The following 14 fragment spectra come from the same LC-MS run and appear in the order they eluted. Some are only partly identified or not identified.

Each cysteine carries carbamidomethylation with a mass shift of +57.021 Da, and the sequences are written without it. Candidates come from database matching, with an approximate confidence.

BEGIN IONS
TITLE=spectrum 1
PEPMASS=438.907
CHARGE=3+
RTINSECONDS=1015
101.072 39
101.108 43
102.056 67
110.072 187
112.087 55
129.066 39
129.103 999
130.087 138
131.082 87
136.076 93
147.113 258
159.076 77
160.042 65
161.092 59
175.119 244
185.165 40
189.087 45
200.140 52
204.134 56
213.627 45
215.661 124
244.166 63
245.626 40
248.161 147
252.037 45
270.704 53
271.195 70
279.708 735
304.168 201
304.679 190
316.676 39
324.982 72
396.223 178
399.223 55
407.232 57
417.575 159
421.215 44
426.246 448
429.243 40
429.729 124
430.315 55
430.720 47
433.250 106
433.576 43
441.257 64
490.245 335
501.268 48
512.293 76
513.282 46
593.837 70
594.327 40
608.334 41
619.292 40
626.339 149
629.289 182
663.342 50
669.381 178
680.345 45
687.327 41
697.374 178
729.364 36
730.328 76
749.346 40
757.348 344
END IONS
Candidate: RQGVANAKPAM(ox)R
Conf.: likely, 80%
Marked peaks: imm Q = 101.072, imm K = 101.108, imm R-NH3 = 112.087, y1 = 175.119, y4-CH4SO(2+) = 213.627, y4(2+) = 245.626, parent-CH4SO(3+) = 417.575, y4-CH4SO = 426.246, b4 = 441.257, y4 = 490.245, b5 = 512.293, b6 = 626.339, a7 = 669.381, b7-NH3 = 680.345, b7 = 697.374

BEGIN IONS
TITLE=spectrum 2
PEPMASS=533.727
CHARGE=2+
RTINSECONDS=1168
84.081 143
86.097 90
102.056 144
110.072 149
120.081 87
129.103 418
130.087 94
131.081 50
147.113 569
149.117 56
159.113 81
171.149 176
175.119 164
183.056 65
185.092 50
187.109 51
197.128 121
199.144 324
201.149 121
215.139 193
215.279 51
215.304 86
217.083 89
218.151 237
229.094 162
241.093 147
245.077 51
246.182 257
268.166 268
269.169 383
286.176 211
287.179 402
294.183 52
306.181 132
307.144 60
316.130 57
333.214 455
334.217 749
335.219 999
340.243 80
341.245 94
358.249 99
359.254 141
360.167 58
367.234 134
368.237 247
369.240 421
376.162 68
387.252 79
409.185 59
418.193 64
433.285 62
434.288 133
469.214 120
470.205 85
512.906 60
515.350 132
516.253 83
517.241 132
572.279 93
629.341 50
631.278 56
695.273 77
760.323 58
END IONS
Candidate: not identified

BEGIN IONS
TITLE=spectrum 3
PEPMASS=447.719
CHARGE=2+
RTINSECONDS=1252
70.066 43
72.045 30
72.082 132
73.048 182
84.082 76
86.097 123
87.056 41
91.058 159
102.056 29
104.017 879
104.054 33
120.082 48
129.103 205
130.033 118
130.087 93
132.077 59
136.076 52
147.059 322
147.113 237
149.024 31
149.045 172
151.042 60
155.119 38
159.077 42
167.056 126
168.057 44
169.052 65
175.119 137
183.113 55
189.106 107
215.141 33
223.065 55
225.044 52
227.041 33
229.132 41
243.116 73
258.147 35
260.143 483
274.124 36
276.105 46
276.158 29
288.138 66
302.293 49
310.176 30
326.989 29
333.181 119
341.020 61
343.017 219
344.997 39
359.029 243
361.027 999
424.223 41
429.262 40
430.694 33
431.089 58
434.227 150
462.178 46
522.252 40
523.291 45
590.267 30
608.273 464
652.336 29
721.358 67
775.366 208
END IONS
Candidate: NQEVNYK
Conf.: probable, 85%
Marked peaks: imm V = 72.082, imm K-NH3 = 84.082, a1 = 87.056, imm E = 102.056, y1-H2O = 129.103, y1-NH3 = 130.087, imm Y = 136.076, y1 = 147.113, y2 = 310.176, y3 = 424.223, y4 = 523.291, y5 = 652.336

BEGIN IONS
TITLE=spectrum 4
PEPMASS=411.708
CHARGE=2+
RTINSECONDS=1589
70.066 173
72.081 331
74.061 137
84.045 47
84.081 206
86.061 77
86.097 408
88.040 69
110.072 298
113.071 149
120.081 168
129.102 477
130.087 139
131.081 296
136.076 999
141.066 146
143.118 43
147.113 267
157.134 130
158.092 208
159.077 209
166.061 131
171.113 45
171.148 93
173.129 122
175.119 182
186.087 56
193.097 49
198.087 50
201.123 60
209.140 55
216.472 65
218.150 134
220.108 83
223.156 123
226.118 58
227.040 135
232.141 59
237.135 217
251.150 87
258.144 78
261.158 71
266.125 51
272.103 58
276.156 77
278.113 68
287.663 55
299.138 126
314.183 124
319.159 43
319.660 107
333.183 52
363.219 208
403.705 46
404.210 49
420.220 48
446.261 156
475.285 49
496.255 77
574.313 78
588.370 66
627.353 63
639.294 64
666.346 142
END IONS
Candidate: not identified

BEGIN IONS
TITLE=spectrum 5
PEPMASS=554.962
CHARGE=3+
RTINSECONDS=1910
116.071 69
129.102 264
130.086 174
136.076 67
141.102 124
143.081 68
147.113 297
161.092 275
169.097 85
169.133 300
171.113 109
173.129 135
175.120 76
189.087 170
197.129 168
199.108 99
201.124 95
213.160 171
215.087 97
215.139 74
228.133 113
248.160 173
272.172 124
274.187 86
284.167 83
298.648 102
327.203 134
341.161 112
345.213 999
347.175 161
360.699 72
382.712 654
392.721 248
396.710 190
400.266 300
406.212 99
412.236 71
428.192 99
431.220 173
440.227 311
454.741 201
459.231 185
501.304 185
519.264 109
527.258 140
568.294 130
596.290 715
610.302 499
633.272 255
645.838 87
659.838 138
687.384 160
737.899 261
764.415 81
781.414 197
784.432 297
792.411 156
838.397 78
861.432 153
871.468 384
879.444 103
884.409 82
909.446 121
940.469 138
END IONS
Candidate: unassigned

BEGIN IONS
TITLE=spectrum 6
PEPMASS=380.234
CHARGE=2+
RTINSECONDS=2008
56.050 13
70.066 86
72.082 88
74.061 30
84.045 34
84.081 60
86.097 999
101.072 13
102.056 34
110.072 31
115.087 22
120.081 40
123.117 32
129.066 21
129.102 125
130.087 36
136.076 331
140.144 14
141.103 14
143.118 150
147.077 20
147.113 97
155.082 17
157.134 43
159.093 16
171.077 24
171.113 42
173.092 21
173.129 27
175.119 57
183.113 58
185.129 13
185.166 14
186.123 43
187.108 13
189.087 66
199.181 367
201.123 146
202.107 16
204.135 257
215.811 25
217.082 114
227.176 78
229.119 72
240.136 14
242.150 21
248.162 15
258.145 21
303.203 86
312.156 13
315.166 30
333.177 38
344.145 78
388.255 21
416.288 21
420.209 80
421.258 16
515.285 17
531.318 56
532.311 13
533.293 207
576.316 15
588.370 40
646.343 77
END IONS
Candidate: LILSEGK
Conf.: possible, 60%
Alternatives: LLLSEGK, unlikely, 25%
Leucine and isoleucine cannot be told apart here.
Marked peaks, taking the likeliest candidate: imm E-H2O = 84.045, imm K-NH3 = 84.081, imm L/I = 86.097, imm E = 102.056, y1-H2O = 129.102, y1-NH3 = 130.087, y1 = 147.113, internal LS-CO = 173.129, internal LS-H2O = 183.113, y2-H2O = 186.123, y2-NH3 = 187.108, internal SE-CO = 189.087, a2 = 199.181, internal LS = 201.123, y2 = 204.135, internal SE = 217.082, b2 = 227.176, y5-H2O(2+) = 258.145, y3-H2O = 315.166, y3 = 333.177, y4 = 420.209, y5-H2O = 515.285, y5 = 533.293

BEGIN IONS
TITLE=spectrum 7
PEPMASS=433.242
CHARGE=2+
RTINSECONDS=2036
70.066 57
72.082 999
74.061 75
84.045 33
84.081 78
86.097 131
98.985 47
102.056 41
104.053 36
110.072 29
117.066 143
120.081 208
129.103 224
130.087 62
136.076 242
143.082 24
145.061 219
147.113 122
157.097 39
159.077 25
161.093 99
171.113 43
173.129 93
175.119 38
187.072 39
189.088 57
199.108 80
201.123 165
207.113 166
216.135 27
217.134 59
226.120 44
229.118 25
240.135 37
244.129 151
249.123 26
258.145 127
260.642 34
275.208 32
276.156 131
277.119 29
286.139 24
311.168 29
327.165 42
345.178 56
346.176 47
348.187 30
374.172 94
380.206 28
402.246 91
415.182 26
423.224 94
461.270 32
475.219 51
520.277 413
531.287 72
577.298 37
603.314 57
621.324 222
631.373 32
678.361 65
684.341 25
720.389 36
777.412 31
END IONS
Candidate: not identified
Seems to contain ions of: SGVTPFEK [z=2] - b2 = 145.061, y1 = 147.113, b3 = 244.129, y2 = 276.156, b4 = 345.178, y3 = 423.224, y4 = 520.277, y5 = 621.324, y6 = 720.389, y7 = 777.412

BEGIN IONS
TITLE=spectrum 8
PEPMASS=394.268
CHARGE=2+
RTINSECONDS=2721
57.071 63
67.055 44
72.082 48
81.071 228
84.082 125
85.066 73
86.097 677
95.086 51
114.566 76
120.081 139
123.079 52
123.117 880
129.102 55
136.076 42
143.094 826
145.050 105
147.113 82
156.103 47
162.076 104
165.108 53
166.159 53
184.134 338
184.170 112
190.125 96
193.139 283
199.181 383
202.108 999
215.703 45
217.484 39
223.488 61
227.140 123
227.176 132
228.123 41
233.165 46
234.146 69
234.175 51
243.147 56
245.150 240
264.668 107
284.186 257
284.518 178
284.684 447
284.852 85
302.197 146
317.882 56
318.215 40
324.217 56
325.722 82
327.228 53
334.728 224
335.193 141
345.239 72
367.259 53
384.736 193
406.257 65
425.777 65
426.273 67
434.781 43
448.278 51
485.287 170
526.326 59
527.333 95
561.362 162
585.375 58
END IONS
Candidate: IILITSK
Conf.: likely, 75%
Marked peaks: imm K-NH3 = 84.082, imm L/I = 86.097, y1-H2O = 129.102, y1 = 147.113, a2 = 199.181, b2 = 227.176, y2 = 234.146, y3 = 335.193, y4 = 448.278, y5 = 561.362

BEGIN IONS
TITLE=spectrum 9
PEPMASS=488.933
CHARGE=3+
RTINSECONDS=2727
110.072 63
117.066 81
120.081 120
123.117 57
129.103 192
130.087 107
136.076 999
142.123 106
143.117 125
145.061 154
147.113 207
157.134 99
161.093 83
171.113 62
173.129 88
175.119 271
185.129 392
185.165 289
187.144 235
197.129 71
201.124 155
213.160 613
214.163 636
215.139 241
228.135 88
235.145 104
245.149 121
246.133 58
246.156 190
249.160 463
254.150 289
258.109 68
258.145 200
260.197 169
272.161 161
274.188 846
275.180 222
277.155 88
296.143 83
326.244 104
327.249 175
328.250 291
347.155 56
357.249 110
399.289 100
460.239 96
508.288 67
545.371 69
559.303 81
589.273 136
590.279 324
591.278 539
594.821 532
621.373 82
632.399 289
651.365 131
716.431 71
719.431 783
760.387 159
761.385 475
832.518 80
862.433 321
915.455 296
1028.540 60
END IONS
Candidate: YLAGDRVTLSDVR
Conf.: likely, 65%
Marked peaks: imm Y = 136.076, y1 = 175.119, a2 = 249.160, y2 = 274.188, b2 = 277.155, y10(2+) = 559.303, y11(2+) = 594.821, y12(2+) = 651.365
Another precursor seems to contribute: SGLSSTALLK [z=2] - b2 = 145.061, y1 = 147.113, b3 = 258.145, y2 = 260.197, y5 = 545.371, y6 = 632.399, y7 = 719.431, y8 = 832.518

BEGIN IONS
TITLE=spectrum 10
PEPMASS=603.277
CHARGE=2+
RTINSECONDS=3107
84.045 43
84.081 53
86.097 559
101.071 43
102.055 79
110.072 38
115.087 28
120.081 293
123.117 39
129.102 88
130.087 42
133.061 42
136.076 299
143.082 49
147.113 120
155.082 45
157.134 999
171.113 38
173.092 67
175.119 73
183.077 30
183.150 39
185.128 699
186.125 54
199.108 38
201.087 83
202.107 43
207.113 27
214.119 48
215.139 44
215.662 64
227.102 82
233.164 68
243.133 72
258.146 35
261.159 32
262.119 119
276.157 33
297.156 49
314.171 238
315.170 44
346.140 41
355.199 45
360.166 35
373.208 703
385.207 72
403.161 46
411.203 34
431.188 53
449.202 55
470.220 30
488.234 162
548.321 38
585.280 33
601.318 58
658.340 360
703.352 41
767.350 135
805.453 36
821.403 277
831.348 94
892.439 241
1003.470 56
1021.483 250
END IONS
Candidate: none found
Seems to contain ions of: ALEAYGLDPEK [z=2] - y1 = 147.113, b2 = 185.128, y2 = 276.157, b3 = 314.171, y3 = 373.208, b4 = 385.207, y4 = 488.234, y5 = 601.318, y6 = 658.340, y7 = 821.403, y8 = 892.439, y9 = 1021.483

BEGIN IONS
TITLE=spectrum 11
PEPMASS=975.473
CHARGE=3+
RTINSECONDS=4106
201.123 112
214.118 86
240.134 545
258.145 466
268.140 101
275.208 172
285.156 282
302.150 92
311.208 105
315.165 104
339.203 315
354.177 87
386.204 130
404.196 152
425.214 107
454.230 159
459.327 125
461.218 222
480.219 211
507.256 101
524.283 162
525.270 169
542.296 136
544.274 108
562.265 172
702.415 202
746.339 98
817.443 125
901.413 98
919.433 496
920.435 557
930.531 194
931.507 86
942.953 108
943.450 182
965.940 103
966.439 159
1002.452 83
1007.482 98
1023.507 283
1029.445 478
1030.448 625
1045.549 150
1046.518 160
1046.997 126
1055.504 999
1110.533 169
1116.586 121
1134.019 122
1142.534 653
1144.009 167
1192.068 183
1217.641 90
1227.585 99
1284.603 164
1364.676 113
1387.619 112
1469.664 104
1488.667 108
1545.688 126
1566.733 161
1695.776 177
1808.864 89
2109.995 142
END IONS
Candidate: not identified

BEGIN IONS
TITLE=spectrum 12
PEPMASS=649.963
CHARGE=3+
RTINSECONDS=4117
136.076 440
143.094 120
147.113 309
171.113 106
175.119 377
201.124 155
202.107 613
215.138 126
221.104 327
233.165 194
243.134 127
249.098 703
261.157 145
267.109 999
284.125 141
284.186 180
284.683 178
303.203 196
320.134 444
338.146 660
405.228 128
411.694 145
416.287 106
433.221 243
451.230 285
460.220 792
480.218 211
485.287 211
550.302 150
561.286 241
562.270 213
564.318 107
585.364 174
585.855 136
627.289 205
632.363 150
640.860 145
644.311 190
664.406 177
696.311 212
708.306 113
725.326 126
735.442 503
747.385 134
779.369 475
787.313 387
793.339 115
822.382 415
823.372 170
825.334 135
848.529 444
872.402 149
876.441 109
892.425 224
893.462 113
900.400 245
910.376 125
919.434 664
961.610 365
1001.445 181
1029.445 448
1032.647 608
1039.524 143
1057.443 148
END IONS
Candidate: no confident match
Seems to contain ions of: EHALLAFTLGVK [z=2] - y1 = 147.113, b2 = 267.109, y3 = 303.203, b3 = 338.146, y4 = 416.287, b4 = 451.230, b5 = 564.318, y6 = 664.406, y7 = 735.442, y8 = 848.529, y9 = 961.610, y10 = 1032.647

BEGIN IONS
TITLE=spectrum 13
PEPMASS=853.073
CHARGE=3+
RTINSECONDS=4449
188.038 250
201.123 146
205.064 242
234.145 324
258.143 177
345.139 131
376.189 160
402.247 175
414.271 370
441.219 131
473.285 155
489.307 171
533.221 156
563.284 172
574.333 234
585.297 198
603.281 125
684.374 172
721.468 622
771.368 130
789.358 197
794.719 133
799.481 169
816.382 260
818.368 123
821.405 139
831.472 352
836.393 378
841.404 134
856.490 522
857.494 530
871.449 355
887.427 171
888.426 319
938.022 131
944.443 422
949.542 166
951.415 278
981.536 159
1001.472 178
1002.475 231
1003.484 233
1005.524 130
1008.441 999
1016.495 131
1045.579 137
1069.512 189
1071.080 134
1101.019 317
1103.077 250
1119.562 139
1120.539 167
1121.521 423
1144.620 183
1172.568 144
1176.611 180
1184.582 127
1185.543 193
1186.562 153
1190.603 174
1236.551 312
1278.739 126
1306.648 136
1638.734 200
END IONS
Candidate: AVWPSSYKPVAWNDDADTIM(ox)FK
Conf.: unlikely, 35%
Marked peaks: y3 = 441.219, b11-NH3(2+) = 585.297, y7 = 841.404, b18(2+) = 1002.475, y19(2+) = 1101.019, y10-CH4SO = 1121.521, y20-NH3(2+) = 1185.543, y14 = 1638.734

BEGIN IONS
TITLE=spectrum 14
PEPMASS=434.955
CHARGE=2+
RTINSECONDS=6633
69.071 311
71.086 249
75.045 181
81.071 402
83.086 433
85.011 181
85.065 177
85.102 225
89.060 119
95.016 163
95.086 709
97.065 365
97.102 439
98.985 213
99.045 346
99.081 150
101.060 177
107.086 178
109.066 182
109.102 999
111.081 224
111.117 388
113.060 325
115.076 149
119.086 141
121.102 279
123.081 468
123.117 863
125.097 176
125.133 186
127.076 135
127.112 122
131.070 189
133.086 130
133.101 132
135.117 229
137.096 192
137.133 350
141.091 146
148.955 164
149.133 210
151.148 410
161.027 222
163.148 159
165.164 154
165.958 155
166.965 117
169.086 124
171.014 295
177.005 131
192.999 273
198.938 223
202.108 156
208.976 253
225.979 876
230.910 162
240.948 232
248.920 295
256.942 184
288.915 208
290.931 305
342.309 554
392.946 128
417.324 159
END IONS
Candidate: not identified

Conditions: The sample was obtained from Ectocarpus siliculosus. Experimental condition: strain: Ec32; material: histones from isolated nuclei; extract: acid-extracted histones, SDS-PAGE gel band, protease digest. Protease used: trypsin. The peptide ions were fragmented by HCD; the mass spectrometer was Q Exactive HF-X.